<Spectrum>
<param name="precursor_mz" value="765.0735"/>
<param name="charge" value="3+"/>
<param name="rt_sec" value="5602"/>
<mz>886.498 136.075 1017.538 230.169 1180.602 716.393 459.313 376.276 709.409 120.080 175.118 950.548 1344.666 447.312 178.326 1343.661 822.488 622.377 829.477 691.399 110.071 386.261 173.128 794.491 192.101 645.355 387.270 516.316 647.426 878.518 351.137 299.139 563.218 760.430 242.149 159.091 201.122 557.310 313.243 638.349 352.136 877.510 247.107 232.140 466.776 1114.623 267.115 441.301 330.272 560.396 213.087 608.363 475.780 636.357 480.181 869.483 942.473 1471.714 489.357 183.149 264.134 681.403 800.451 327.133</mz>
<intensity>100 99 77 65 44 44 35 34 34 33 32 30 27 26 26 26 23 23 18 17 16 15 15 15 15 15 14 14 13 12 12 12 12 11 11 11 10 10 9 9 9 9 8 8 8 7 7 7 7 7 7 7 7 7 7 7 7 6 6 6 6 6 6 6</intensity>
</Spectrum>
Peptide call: TK(tmt)YSLQYYMGLAEELVR (very high)
Mods: a TMT 6/10/11-plex tag on K2 | Molecular formula: C102[13C]4H166N23[15N]O30S | Theoretical neutral mass: 2292.2027 Da | Cleavages seen: 14 of 16 | Precursor neutral mass: 2292.199 Da | Order not fixed by the main ion series: T1-K2, L15-V16
Fragment ions:
| m/z | ion |
|---|---|
| 136.075 | Y immonium |
| 173.128 | int. SL-CO |
| 175.118 | y1 |
| 201.122 | int. SL |
| 230.169 | whole tag |
| 242.149 | int. LQ |
| 299.139 | int. YY-CO |
| 327.133 | int. YY |
| 387.270 | y3 |
| 441.301 | b2-H2O |
| 459.313 | b2 |
| 466.776 | b6-H2O(2+) |
| 475.780 | b6(2+) |
| 516.316 | y4 |
| 557.310 | b7(2+) |
| 608.363 | int. K(tmt)YS |
| 622.377 | b3 |
| 645.355 | y5 |
| 691.399 | b4-H2O |
| 709.409 | b4 |
| 716.393 | y6 |
| 794.491 | a5 |
| 822.488 | b5 |
| 829.477 | y7 |
| 869.483 | y8-NH3 |
| 886.498 | y8 |
| 950.548 | b6 |
| 1017.538 | y9 |
| 1180.602 | y10 |
| 1343.661 | y11 |
| 1344.666 | y11+i |
| 1471.714 | y12 |

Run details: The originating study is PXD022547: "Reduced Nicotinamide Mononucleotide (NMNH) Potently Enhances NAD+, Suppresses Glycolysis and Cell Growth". Species sampled: Homo sapiens. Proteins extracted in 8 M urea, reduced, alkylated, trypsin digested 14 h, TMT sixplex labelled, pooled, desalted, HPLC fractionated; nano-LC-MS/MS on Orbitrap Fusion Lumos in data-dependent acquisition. Experimental condition: material: cultured cells. The enzyme used for digestion was trypsin. How were the spectra acquired? On Orbitrap Fusion Lumos, using HCD.